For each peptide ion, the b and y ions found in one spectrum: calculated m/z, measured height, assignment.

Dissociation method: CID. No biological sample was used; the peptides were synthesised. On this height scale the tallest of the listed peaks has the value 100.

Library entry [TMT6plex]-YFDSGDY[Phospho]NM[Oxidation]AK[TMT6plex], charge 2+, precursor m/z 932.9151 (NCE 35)
    376.276|10 "y1"
    393.234|8 "b1"
    447.313|5 "y2"
    540.302|10 "b2"
    594.348|2 "y3"
    655.329|100 "b3"
    708.391|2 "y4"
    742.361|8 "b4"
    799.382|3 "b5"
    914.409|42 "b6"
    951.421|15 "y5"
    1066.448|3 "y6"
    1123.469|7 "y7"
    1157.439|2 "b7"
    1210.501|53 "y8"
    1271.482|3 "b8"
    1325.528|6 "y9"
    1418.517|2 "b9"
    1472.597|7 "y10"
    1489.554|4 "b10"

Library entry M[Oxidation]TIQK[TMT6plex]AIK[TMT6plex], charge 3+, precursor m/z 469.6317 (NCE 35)
    249.090|18 "b2"
    362.174|19 "b3"
    376.276|86 "y1"
    424.249|49 "b5++"
    459.331|100 "y4++"
    489.360|56 "y2"
    490.233|19 "b4"
    516.310|47 "b7++"
    523.360|88 "y5++"
    560.397|48 "y3"
    579.902|53 "y6++"
    630.426|8 "y7++"

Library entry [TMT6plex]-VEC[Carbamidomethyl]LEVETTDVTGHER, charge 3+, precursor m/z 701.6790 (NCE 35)
    300.148|5 "y5++"
    304.162|6 "y2"
    329.239|3 "b1"
    349.683|7 "y6++"
    407.196|4 "y7++"
    441.220|8 "y3"
    457.720|9 "y8++"
    458.281|9 "b2"
    498.242|40 "y4"
    508.244|18 "y9++"
    572.765|8 "y10++"
    599.290|65 "y5"
    618.312|27 "b3"
    622.299|19 "y11++"
    686.821|6 "y12++"
    731.396|28 "b4"
    813.385|49 "y7"
    823.378|5 "y14++"
    860.439|100 "b5"
    887.899|2 "y15++"
    900.438|11 "b14++"
    914.433|41 "y8"
    959.507|46 "b6"
    964.959|18 "b15++"
    1015.480|37 "y9"
    1088.550|30 "b7"
    1144.523|21 "y10"
    1189.597|4 "b8"
    1243.591|5 "y11"
    1290.645|2 "b9"
    1372.634|1 "y12"
    1405.672|4 "b10"

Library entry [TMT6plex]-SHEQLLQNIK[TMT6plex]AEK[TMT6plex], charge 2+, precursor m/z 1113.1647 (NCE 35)
    317.202|2 "b1"
    376.276|32 "y1"
    454.261|27 "b2"
    469.269|2 "b6++"
    505.318|22 "y2"
    576.355|48 "y3"
    583.304|58 "b3"
    701.445|5 "y8++"
    711.362|82 "b4"
    757.987|6 "y9++"
    822.016|18 "y10++"
    824.446|90 "b5"
    825.491|41 "b10++"
    861.009|18 "b11++"
    886.538|22 "y11++"
    925.530|76 "b12++"
    933.613|90 "y4"
    937.530|65 "b6"
    955.067|100 "y12++"
    1046.697|44 "y5"
    1065.589|74 "b7"
    1160.740|87 "y6"
    1179.632|61 "b8"
    1288.799|80 "y7"
    1292.716|62 "b9"
    1401.883|95 "y8"
    1514.967|49 "y9"
    1643.026|51 "y10"
    1649.974|44 "b10"
    1721.011|24 "b11"
    1772.068|20 "y11"
    1850.054|43 "b12"
    1909.127|9 "y12"

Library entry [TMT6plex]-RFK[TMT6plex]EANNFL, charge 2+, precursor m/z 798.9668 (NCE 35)
    386.271|9 "b1"
    510.324|59 "b4++"
    533.340|3 "b2"
    545.842|10 "b5++"
    602.864|27 "b6++"
    659.885|100 "b7++"
    733.419|59 "b8++"
    890.598|4 "b3"
    1019.640|8 "b4"
    1064.594|7 "y7"
    1090.677|4 "b5"
    1204.720|5 "b6"
    1211.662|14 "y8"
    1318.763|3 "b7"

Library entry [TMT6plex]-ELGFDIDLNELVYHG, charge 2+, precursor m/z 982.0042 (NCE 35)
    359.213|4 "b1"
    376.162|16 "y3"
    472.297|10 "b2"
    472.745|4 "y8++"
    475.230|8 "y4"
    529.318|8 "b3"
    530.259|4 "y9++"
    588.314|8 "y5"
    676.387|12 "b4"
    717.357|8 "y6"
    791.414|72 "b5"
    802.901|4 "y14++"
    831.400|10 "y7"
    904.498|32 "b6"
    944.484|100 "y8"
    1019.525|72 "b7"
    1059.510|8 "y9"
    1132.609|38 "b8"
    1172.595|18 "y10"
    1246.652|12 "b9"
    1287.622|2 "y11"
    1375.694|32 "b10"
    1434.690|2 "y12"
    1488.778|34 "b11"
    1491.711|6 "y13"
    1587.847|68 "b12"
    1604.796|8 "y14"
    1750.910|50 "b13"

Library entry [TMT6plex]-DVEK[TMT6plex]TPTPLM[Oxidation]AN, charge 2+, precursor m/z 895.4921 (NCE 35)
    345.197|15 "b1"
    351.133|2 "y3"
    444.266|4 "b2"
    561.270|25 "y5"
    573.308|15 "b3"
    615.361|29 "b7++"
    662.318|2 "y6"
    663.887|3 "b8++"
    720.429|62 "b9++"
    759.371|15 "y7"
    793.947|84 "b10++"
    829.465|100 "b11++"
    860.418|9 "y8"
    930.566|20 "b4"
    1031.614|41 "b5"
    1128.667|1 "b6"
    1217.676|9 "y9"
    1229.714|64 "b7"
    1346.719|2 "y10"
    1439.851|6 "b9"
    1445.787|7 "y11"

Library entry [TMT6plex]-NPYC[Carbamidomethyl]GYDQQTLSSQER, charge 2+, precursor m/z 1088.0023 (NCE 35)
    344.213|34 "b1"
    432.220|3 "y3"
    441.266|8 "b2"
    519.252|9 "y4"
    596.284|2 "y10++"
    604.329|20 "b3"
    606.284|25 "y5"
    719.368|20 "y6"
    764.360|22 "b4"
    786.341|5 "y13++"
    820.416|23 "y7"
    821.381|20 "b5"
    916.399|20 "y15++"
    948.474|12 "y8"
    984.445|23 "b6"
    1076.533|35 "y9"
    1099.472|100 "b7"
    1191.560|22 "y10"
    1227.530|14 "b8"
    1354.623|9 "y11"
    1355.589|20 "b9"
    1411.645|34 "y12"
    1456.636|11 "b10"
    1569.720|15 "b11"
    1571.675|18 "y13"
    1656.753|8 "b12"
    1734.739|6 "y14"
    1743.785|3 "b13"
    1831.792|62 "y15"
    1871.843|3 "b14"

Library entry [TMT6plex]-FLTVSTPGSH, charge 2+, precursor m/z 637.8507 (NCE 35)
    243.109|8 "y2"
    300.130|6 "y3"
    377.239|6 "b1"
    393.193|3 "y8++"
    397.183|94 "y4"
    490.323|11 "b2"
    498.231|8 "y5"
    585.263|8 "y6"
    591.370|21 "b3"
    684.331|3 "y7"
    690.439|29 "b4"
    777.471|25 "b5"
    785.379|8 "y8"
    878.518|100 "b6"
    898.463|5 "y9"
    1032.593|13 "b8"
    1119.625|62 "b9"

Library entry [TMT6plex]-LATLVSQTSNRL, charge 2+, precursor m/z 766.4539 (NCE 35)
    288.203|2 "y2"
    343.254|37 "b1"
    359.696|2 "y6++"
    402.246|3 "y3"
    414.291|39 "b2"
    452.746|1 "y8++"
    489.278|11 "y4"
    509.288|1 "y9++"
    515.339|41 "b3"
    559.812|2 "y10++"
    590.326|15 "y5"
    595.330|2 "y11++"
    628.423|57 "b4"
    700.907|100 "b11++"
    718.384|16 "y6"
    727.492|73 "b5"
    805.416|59 "y7"
    814.524|21 "b6"
    904.485|53 "y8"
    942.582|18 "b7"
    1017.569|36 "y9"
    1043.630|12 "b8"
    1118.616|47 "y10"
    1130.662|6 "b9"
    1189.654|76 "y11"
    1244.705|6 "b10"